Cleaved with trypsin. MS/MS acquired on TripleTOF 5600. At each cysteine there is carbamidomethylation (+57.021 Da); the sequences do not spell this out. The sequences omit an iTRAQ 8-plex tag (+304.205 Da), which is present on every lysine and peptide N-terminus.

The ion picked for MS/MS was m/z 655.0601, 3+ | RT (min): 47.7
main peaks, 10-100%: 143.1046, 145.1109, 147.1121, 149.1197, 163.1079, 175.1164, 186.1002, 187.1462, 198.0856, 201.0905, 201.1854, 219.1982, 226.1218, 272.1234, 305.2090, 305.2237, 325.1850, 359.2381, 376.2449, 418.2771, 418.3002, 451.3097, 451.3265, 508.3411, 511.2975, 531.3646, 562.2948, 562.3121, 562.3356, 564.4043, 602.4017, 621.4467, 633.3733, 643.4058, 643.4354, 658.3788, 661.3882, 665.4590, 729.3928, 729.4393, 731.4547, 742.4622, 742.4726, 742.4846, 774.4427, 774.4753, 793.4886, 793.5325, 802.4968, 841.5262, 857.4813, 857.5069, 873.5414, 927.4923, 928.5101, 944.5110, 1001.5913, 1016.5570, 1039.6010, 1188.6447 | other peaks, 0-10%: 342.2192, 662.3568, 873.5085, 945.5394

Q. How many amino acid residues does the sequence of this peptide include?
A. 13 amino acid residues.

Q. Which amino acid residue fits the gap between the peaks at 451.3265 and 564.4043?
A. Peak-to-peak difference 113.0778; matches leucine or isoleucine (L/I), residue mass 113.0841.

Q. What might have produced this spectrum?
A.
1. LPQVVSEIGATIK (confidence 99%)

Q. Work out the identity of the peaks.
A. 418.3002 is b1, 451.3265 is y1, 564.4043 is y2, 643.4058 is b3, 665.4590 is y3, 742.4726 is b4, 1039.6010 is b7-H2O

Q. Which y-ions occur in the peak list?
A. y1, y2 and y3.

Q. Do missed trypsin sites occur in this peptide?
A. Zero missed sites.

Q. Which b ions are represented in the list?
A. b1, b3 and b4.

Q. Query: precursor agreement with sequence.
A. m/z calculated: 655.0731. Resulting error: -19.9 ppm.